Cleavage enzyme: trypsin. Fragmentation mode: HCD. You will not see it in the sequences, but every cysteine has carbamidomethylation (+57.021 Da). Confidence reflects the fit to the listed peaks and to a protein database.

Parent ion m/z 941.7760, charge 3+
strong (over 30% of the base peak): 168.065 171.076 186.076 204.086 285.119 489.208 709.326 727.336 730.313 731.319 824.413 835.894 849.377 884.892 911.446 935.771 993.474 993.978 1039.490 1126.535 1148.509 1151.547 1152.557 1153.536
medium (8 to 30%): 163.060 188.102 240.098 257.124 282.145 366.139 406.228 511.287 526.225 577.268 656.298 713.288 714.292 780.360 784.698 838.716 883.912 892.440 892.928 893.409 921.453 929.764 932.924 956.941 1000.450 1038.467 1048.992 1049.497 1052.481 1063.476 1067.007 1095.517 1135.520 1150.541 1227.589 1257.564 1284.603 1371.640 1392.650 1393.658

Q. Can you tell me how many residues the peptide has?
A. Length: 29 residues.

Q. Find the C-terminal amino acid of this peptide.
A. K, lysine.

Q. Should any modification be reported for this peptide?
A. No, none to report.

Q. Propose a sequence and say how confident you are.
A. ATGSTHTAPPMTPTTSGTSQSPSSFSTAK [99%]

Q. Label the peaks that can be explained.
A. {"406.228": "y4", "824.413": "y8", "911.446": "y9", "1126.535": "y11", "1227.589": "y12", "1284.603": "y13", "1371.640": "y14", "835.894": "y17^2+", "656.298": "b7", "727.336": "b8", "1052.481": "b11", "1153.536": "b12", "577.268": "b12^2+", "956.941": "b20^2+", "1000.450": "b21^2+", "709.326": "b8-H2O", "1135.520": "b12-H2O", "883.912": "b19-H2O^2+", "935.771": "prec-H2O^3+"}

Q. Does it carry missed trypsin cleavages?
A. No missed cleavages.

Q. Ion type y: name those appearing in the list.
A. y4, y8, y9, y11, y12, y13, y14 and y17.

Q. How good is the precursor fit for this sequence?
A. Calculated m/z 941.7749 implies an error of +1.2 ppm.

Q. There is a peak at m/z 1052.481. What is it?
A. You are looking at b11 at m/z 1052.481, which corresponds to the first 11 residues (ATGSTHTAPPM), charge 1+.